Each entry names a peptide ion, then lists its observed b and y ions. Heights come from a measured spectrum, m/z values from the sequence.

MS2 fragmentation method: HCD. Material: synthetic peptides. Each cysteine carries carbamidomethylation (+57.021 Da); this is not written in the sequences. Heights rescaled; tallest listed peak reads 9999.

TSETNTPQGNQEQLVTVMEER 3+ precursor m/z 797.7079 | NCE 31
[
(175.119, 6132) y1
(189.087, 4946) b2
(304.162, 1396) y2
(318.130, 894) b3
(332.160, 227) y5 2+
(419.177, 947) b4
(433.204, 872) y3
(533.220, 1093) b5
(564.245, 3884) y4
(634.268, 1874) b6
(663.313, 2284) y5
(731.321, 986) b7
(764.361, 9999) y6
(859.379, 360) b8
(863.429, 5781) y7
(879.428, 4311) y15 2+
(929.952, 211) y16 2+
(976.513, 4362) y8
(1037.497, 1665) y18 2+
(1104.572, 1894) y9
(1158.502, 243) b11
(1233.614, 226) y10
(1361.673, 178) y11
]

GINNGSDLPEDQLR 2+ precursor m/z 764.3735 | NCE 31
[
(171.113, 1171) b2
(175.119, 1509) y1
(285.156, 799) b3
(288.203, 278) y2
(416.262, 1184) y3
(435.738, 178) y7 2+
(456.220, 288) b5
(531.289, 781) y4
(658.279, 132) b7
(660.331, 387) y5
(757.384, 9999) y6
(771.363, 148) b8
(870.468, 1899) y7
(985.495, 1798) y8
(1072.527, 1085) y9
(1129.548, 1383) y10
(1243.591, 640) y11
(1357.634, 367) y12
]

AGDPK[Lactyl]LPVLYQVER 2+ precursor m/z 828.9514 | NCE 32
[
(129.066, 128) b2
(175.119, 1644) y1
(244.093, 410) b3
(304.162, 469) y2
(341.146, 308) b4
(403.230, 73) y3
(531.289, 363) y4
(541.262, 2226) b5
(654.346, 3115) b6
(694.352, 338) y5
(707.409, 1463) y11 2+
(807.436, 718) y6
(850.467, 74) b8
(906.504, 543) y7
(1003.557, 9999) y8
(1116.641, 1712) y9
(1413.810, 289) y11
]

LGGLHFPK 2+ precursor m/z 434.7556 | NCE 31
[
(147.113, 5009) y1
(171.113, 3174) b2
(228.134, 1825) b3
(244.166, 4253) y2
(264.650, 693) y4 2+
(321.192, 665) y5 2+
(341.218, 373) b4
(349.703, 1412) y6 2+
(378.214, 4936) y7 2+
(391.234, 3166) y3
(478.277, 968) b5
(528.293, 1639) y4
(625.346, 1867) b6
(698.398, 2350) y6
(722.398, 674) b7
(755.420, 9999) y7
]

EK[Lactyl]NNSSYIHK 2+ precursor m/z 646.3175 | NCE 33
[
(147.113, 743) y1
(330.166, 357) b2
(444.209, 456) b3
(448.193, 161) b7 2+
(481.738, 621) y8 2+
(558.252, 223) b4
(581.796, 1108) y9 2+
(647.351, 3696) y5
(734.383, 313) y6
(848.426, 208) y7
(962.469, 9999) y8
(1008.463, 442) b8
(1162.585, 392) y9
]

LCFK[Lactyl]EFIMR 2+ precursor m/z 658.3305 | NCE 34
[
(175.119, 2052) y1
(274.122, 104) b2
(306.159, 1504) y2
(419.243, 1003) y3
(448.239, 142) y6 2+
(505.754, 939) b7 2+
(521.773, 345) y7 2+
(566.312, 3012) y4
(695.354, 4616) y5
(895.471, 5493) y6
(1042.539, 9999) y7
]

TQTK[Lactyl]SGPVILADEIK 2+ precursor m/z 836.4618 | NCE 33
[
(147.113, 1479) y1
(230.114, 6620) b2
(260.197, 1452) y2
(331.161, 1681) b3
(389.239, 573) y3
(436.230, 276) b8 2+
(504.266, 1449) y4
(531.277, 393) b4
(575.304, 2558) y5
(618.309, 1474) b5
(642.346, 198) b12 2+
(671.385, 189) y12 2+
(688.388, 3088) y6
(801.472, 3432) y7
(871.452, 281) b8
(900.540, 201) y8
(997.593, 3083) y9
(1054.614, 5532) y10
(1141.646, 9999) y11
(1341.762, 2517) y12
(1442.810, 3842) y13
]

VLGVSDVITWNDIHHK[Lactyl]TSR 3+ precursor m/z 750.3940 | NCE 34
[
(175.119, 6362) y1
(213.160, 8359) b2
(262.151, 992) y2
(270.181, 9999) b3
(363.199, 2297) y3
(369.250, 1066) b4
(475.762, 618) y7 2+
(563.315, 3632) y4
(571.309, 1032) b6
(590.297, 1675) y9 2+
(683.337, 5229) y10 2+
(700.374, 7226) y5
(733.860, 7070) y11 2+
(790.402, 4580) y12 2+
(837.433, 8153) y6
(839.937, 2500) y13 2+
(897.450, 2052) y14 2+
(940.966, 6782) y15 2+
(950.517, 4599) y7
(990.500, 773) y16 2+
(1019.011, 6484) y17 2+
(1065.544, 3142) y8
(1075.553, 1350) y18 2+
(1179.587, 6684) y9
(1365.666, 5239) y10
(1466.714, 8119) y11
(1579.798, 1704) y12
]

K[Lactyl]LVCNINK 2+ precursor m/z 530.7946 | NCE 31
[
(147.113, 9999) y1
(261.156, 5070) y2
(314.207, 7450) b2
(374.240, 1449) y3
(400.720, 608) b6 2+
(413.276, 3791) b3
(457.742, 741) b7 2+
(488.283, 4039) y4
(573.307, 917) b4
(648.313, 87) y5
(747.382, 536) y6
(860.466, 441) y7
]